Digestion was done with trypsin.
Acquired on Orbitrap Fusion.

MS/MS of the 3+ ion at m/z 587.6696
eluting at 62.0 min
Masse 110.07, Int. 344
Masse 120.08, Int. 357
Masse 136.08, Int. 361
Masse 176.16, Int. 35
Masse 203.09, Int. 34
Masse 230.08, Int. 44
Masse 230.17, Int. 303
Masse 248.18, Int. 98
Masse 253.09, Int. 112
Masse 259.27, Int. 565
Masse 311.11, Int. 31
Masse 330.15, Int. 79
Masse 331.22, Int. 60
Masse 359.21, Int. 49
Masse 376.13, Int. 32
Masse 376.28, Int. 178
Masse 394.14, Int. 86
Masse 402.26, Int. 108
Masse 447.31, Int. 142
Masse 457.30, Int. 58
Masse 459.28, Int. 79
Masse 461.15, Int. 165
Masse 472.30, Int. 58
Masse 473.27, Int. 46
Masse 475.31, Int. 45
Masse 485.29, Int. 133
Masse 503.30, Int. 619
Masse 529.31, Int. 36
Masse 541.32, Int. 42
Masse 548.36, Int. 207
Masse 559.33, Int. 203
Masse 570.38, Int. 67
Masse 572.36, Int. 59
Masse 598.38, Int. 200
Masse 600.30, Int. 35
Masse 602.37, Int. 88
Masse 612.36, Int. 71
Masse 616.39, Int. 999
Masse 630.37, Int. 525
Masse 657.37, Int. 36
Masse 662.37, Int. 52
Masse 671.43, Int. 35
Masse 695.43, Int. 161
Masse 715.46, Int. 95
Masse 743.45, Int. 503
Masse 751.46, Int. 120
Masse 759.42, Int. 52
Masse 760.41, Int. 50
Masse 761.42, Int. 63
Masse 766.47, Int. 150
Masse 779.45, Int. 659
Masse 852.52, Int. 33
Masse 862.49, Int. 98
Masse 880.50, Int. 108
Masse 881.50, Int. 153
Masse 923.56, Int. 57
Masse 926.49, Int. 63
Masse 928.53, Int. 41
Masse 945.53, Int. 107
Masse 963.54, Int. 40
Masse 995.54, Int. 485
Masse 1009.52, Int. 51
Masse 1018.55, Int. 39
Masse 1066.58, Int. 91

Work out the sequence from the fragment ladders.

Neutral mass 1759.987 Da (precursor m/z 587.6696, 3+).

From the C-terminus, the y series, with water plus one proton (19.018) as its origin:
y1 376.28: +357.26 = K(+229.16)
y2 447.31: +71.03 = A
y3 548.36: +101.05 = T
y4 695.43: +147.07 = F
y5 766.47: +71.04 = A
y6 881.50: +115.03 = D
y7 1018.55: +137.05 = H
Spacing between the final y ion and MH+: 742.44 = a gap of unknown composition

b ladder, read from the N-terminal end, beginning with a proton (1.007):
b1 359.21: +358.20 = E with the terminal +229.16
b2 472.30: +113.09 = L/I
b3 559.33: +87.03 = S
b4 630.37: +71.04 = A
b5 743.45: +113.08 = L/I
b6 880.50: +137.05 = H
b7 995.54: +115.04 = D
b8 1066.58: +71.04 = A

With a calculated mass of 1759.987 Da, [TMT6plex]-ELSALHDAFTAK[TMT6plex] is the matched peptide. Caveat: nothing in these steps tells L from I.

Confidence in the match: very high, 99%
Fragment ions:
m/z 110.07: H immonium
m/z 120.08: F immonium
m/z 230.17: tag ion
m/z 331.22: a1
m/z 359.21: b1
m/z 376.28: y1
m/z 447.31: y2
m/z 472.30: b2
m/z 541.32: b3-H2O
m/z 548.36: y3
m/z 559.33: b3
m/z 602.37: a4
m/z 612.36: b4-H2O
m/z 630.37: b4
m/z 695.43: y4
m/z 715.46: a5
m/z 743.45: b5
m/z 766.47: y5
m/z 852.52: a6
m/z 880.50: b6
m/z 881.50: y6
m/z 995.54: b7
m/z 1018.55: y7
m/z 1066.58: b8